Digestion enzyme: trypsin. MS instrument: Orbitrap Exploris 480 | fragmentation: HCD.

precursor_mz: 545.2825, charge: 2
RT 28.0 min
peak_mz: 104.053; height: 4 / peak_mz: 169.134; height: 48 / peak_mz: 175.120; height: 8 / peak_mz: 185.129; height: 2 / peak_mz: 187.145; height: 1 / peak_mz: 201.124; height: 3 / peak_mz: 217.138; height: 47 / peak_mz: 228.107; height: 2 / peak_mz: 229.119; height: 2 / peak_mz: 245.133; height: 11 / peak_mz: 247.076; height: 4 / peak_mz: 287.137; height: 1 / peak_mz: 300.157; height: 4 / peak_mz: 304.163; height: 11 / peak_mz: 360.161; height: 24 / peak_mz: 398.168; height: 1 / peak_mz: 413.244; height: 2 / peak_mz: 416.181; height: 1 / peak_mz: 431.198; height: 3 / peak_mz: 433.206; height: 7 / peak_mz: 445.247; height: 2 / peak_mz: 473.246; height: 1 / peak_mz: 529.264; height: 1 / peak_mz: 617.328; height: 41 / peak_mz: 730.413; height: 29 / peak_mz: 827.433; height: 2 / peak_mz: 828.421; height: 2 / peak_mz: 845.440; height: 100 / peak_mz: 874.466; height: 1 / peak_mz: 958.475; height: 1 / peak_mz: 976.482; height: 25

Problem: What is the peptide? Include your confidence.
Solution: LMDLALEER
Chance of being right: 90%

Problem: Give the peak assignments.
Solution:
104.053 immonium M
175.120 y1
185.129 int LA
201.124 int DL-CO
217.138 a2
229.119 int DL
245.133 b2
247.076 int MD
287.137 y2-NH3
300.157 int DLA
304.163 y2
360.161 b3
413.244 int DLAL
416.181 y3-NH3
431.198 int MDLA
433.206 y3
445.247 a4
473.246 b4
529.264 y4-NH3
617.328 y5
730.413 y6
827.433 y7-H2O
828.421 y7-NH3
845.440 y7
958.475 y8-H2O
976.482 y8